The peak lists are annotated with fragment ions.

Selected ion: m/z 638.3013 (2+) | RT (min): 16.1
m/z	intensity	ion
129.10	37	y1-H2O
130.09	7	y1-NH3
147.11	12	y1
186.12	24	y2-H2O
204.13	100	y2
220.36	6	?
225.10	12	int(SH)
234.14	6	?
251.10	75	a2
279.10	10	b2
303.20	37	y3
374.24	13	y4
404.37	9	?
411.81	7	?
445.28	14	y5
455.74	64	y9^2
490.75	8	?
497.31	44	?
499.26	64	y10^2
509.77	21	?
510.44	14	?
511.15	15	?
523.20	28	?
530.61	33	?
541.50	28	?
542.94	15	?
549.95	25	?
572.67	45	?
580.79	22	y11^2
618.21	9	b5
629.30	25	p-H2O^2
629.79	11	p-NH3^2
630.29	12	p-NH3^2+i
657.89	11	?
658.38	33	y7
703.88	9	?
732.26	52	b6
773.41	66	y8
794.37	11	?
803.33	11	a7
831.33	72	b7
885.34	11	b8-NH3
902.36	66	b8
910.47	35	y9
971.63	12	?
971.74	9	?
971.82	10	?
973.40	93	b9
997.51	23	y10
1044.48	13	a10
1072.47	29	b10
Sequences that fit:
* DYSHDNVAAVGK 99%
Mods: none | Calculated mass: 1274.5891 Da | Precursor mass error: -0.8 ppm | Matched intensity: 74% | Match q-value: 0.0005 | Protein: Cation-transporting ATPase (SS50377_17669, V6LEI0) | Taxon: Spironucleus salmonicida | Neutral mass: 1274.588 Da | Residues the ladder does not order: none

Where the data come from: This sample is of Spironucleus salmonicida origin. Protein cleavage by trypsin. Instrument | Orbitrap Fusion Lumos.